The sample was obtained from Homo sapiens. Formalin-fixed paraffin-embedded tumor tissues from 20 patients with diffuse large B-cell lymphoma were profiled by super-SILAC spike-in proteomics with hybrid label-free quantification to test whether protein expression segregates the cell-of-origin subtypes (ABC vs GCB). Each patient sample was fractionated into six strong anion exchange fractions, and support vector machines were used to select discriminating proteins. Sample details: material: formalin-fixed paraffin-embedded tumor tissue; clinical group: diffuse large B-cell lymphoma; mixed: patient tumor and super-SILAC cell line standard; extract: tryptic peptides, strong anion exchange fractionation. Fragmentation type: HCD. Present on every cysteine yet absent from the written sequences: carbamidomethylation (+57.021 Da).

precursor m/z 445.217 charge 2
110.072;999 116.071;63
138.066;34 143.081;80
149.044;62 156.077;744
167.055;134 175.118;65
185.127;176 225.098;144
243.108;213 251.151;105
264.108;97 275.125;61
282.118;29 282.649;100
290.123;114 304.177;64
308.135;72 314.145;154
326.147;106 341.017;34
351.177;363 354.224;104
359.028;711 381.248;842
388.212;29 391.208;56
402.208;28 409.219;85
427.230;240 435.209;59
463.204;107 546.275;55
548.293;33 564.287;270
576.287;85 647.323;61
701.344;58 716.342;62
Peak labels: imm H at 110.072, y1-18 at 138.066, y1 at 156.077, internal LA at 185.127, y2-18 at 225.098, y2 at 243.108, internal HL at 251.151, internal HH at 275.125, y5(2+) at 282.649, b3-18 at 308.135, y3 at 314.145, b3 at 326.147, y6(2+) at 351.177, y4-18 at 409.219, y4 at 427.230, a4 at 435.209, b4 at 463.204, y5-18 at 546.275, a5 at 548.293, y5 at 564.287, b5 at 576.287, b6 at 647.323, y6 at 701.344, b7-18 at 716.342
Best candidate: STHHLASH, 0.99
Mods: none
Chemical formula: C37H56N14O12
Theoretical neutral mass: 888.4202 Da
From protein: Dolichyl-diphosphooligosaccharide--protein glycosyltransferase subunit STT3B (STT3B, Q8TCJ2)
Observed mass: 888.419 Da
Residues the ladder does not order: S1-T2